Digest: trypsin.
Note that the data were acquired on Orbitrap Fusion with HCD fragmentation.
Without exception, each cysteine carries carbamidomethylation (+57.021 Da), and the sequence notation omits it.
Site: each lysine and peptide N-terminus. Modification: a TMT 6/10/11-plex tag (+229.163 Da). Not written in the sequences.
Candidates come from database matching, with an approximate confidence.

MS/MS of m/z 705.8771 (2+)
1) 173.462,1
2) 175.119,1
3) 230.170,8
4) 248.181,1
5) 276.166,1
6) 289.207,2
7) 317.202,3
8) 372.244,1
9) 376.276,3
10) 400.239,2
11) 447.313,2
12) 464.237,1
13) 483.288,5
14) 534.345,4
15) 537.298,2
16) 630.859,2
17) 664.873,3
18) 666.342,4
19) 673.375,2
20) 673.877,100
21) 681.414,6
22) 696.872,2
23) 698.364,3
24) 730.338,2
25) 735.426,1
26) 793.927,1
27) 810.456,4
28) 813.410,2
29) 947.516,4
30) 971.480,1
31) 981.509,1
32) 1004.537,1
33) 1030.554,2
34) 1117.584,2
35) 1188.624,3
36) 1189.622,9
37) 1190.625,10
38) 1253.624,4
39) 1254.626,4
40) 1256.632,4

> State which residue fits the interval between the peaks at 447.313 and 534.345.
The observed gap, 87.032, agrees with the residue mass of serine (S), 87.032.

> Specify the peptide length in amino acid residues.
Peptide length = 8 residues.

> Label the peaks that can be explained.
mz,ion
376.28,y1
447.31,y2
534.35,y3
681.41,y4
810.46,y5
947.52,y6
317.20,b1
464.24,b2
730.34,b4
1030.55,y7-CH4SO
400.24,b2-CH4SO
537.30,b3-CH4SO
666.34,b4-CH4SO
813.41,b5-CH4SO
971.48,b7-CH4SO
289.21,a1
673.88,p-CH4SO 2+
696.87,p-H2O 2+
230.17,tag ion

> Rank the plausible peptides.
SM(ox)HEFSAK
Confidence in the match: high

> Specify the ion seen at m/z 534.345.
m/z 534.345 is y3: the last 3 residues (SAK), charge 1+.